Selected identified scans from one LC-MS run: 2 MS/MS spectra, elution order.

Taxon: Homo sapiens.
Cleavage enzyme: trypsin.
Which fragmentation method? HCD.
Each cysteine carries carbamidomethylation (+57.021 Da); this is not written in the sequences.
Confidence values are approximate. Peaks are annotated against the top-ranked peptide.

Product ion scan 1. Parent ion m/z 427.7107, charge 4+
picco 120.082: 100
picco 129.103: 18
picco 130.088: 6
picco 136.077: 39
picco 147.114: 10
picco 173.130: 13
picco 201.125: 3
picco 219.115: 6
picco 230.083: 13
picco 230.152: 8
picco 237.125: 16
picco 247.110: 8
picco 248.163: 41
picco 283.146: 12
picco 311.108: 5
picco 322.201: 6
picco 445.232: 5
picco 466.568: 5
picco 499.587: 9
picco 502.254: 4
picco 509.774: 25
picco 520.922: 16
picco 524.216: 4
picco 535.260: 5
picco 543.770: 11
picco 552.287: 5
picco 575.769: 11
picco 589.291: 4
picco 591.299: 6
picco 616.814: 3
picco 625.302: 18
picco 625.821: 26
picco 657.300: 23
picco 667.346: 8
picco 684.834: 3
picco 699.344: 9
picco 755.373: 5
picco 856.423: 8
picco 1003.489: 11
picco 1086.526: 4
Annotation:
- immonium F, 120.082
- y2, 248.163
- immonium Y, 136.077
- y10++, 625.821
- y1-H2O, 129.103
- y12+++, 520.922
- a2, 283.146
- y9-NH3++, 543.770
- y1, 147.114
- y11++, 699.344
- y11-CH4SO++, 667.346
- y7-H2O, 856.423
- y2-H2O, 230.152
- y1-NH3, 130.088
- int(YM[Oxidation]), 311.108
- y9++, 552.287
- y11+++, 466.568
- y5, 589.291
- y10-H2O++, 616.814
Call: FYM[Oxidation]FTKREPEDTK, confident
Mass error: +9.5 ppm
Matched intensity: 63%
Bonds covered: 7 of 12

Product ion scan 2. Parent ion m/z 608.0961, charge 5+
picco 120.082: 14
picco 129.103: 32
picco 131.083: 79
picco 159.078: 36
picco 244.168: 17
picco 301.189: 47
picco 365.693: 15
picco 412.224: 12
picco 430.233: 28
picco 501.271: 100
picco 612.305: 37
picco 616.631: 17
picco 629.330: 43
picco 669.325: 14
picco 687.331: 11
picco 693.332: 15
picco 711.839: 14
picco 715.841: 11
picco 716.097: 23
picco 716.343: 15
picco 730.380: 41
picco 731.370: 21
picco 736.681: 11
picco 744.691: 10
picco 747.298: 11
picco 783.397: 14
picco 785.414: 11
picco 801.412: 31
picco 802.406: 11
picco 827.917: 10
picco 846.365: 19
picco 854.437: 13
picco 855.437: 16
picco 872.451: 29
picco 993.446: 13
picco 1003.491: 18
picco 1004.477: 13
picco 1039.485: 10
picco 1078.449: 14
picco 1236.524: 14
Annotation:
- y5, 501.271
- a2, 131.083
- y3, 301.189
- y6, 629.330
- y7, 730.380
- y6-NH3, 612.305
- b2, 159.078
- y1-H2O, 129.103
- y8, 801.412
- y9, 872.451
- y4, 430.233
- b8, 846.365
- y10, 1003.491
- y2, 244.168
- y7++, 365.693
- immonium F, 120.082
- b11, 1236.524
- y23+++, 854.437
- y4-H2O, 412.224
- b7, 747.298
- y22+++, 802.406
- y16-H2O++, 827.917
Call: SADSDRDVFNEKPSKEEVMAATQAEGPK, confident
Mass error: +9.8 ppm
Matched intensity: 72%
Bonds covered: 15 of 27